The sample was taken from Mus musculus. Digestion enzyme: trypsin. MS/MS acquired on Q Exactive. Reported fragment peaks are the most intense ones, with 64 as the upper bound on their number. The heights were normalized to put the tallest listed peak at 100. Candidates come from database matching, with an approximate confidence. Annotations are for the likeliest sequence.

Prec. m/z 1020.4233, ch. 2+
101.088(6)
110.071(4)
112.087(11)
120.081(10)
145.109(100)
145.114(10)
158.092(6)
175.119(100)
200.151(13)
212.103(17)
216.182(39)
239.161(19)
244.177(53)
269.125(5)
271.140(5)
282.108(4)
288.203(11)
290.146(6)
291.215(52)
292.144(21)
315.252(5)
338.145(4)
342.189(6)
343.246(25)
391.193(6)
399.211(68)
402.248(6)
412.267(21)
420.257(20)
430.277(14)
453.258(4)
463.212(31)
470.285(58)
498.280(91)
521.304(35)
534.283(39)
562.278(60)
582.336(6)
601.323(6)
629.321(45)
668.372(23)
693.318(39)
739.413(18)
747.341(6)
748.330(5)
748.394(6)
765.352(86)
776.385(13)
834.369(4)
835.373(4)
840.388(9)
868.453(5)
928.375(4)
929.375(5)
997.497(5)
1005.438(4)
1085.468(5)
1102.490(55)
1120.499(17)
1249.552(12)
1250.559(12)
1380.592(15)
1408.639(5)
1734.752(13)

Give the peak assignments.
imm. R-NH3 at 112.087; imm. F at 120.081; cleaved tag at 145.109; y1-NH3 at 158.092; y1 at 175.119; PGN internal at 269.125; NGV internal at 271.140; y2 at 290.146; b1 at 292.144; b2-CH4SO at 342.189; y3 at 391.193; b3-CH4SO at 399.211; b3 at 463.212; b4-CH4SO at 498.280; a4 at 534.283; b4 at 562.278; b5-CH4SO at 629.321; b5 at 693.318; y6-H2O at 747.341; y6-NH3 at 748.330; y6 at 765.352; b6-CH4SO at 776.385; y7-H3PO4 at 834.369; b6 at 840.388; y9-H3PO4 at 1005.438; y10-H3PO4 at 1102.490; y11-H3PO4 at 1249.552; y11-H3PO4 isotope at 1250.559; y12-H3PO4 at 1380.592

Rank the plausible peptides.
(+144.10)-M(+15.99)NGVMFPGNS(+79.97)PNYTDR (prob. 99%)

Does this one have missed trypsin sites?
Zero.

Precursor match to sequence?
Error in ppm: -3.9 (calculated m/z 1020.4273).